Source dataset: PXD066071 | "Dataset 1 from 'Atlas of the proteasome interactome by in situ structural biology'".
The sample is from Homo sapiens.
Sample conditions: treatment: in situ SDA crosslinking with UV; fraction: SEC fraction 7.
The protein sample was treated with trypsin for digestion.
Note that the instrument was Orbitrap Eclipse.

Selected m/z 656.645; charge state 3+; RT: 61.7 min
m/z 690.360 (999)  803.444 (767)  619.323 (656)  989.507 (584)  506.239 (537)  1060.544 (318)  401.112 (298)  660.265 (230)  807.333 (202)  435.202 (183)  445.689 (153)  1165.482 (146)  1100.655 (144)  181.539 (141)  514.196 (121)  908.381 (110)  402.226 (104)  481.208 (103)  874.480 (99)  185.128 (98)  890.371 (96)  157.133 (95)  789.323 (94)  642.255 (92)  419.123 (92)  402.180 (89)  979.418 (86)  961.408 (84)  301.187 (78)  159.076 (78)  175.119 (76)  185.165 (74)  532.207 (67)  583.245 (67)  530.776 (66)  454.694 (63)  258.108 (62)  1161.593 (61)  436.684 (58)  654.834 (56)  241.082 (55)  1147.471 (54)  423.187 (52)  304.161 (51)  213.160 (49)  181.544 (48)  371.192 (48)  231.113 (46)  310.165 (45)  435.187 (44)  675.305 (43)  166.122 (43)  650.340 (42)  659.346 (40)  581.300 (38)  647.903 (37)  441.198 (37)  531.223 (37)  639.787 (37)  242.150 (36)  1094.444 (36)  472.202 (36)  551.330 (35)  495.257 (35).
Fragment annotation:
y1: 175.119
y2: 304.161
y3: 435.202
y4: 506.239
y5: 619.323
y5++: 310.165
y6: 690.360
y7: 803.444
y7++: 402.226
y8: 874.480
y9: 989.507
y9++: 495.257
y10: 1060.544
y10++: 530.776
y11: 1161.593
y11++: 581.300
y12++: 654.834
b3: 419.123
b4: 532.207
b5: 660.265
b6: 807.333
b7: 908.381
b8: 979.418
b9: 1094.444
b10: 1165.482
b2-H2O: 241.082
b3-H2O: 401.112
b4-H2O: 514.196
b5-H2O: 642.255
b6-H2O: 789.323
b7-H2O: 890.371
b8-H2O: 961.408
b10-H2O: 1147.471
AL-CO internal: 157.133
AL internal: 185.128
LQ internal: 242.150
AN[Deamidated]A internal: 258.108
AN[Deamidated]AL internal: 371.192
C[Carbamidomethyl]LQ internal: 402.180
FTAN[Deamidated] internal: 435.187
EC[Carbamidomethyl]LQ internal: 531.223
Sequences that fit:
#1 EEC[Carbamidomethyl]LQFTAN[Deamidated]ALALAMER - 99%
Modified residues: carbamidomethylation on C3 and deamidation on N9
Chemical formula: C83H134N22O29S2
Matched intensity: 82%
Protein: Proteasome subunit beta type-6 (PSMB6, P28072)
Residues: 184-200
Taxon: Homo sapiens
Measured neutral mass: 1966.913 Da
Residues whose order the peaks leave open: E1-C3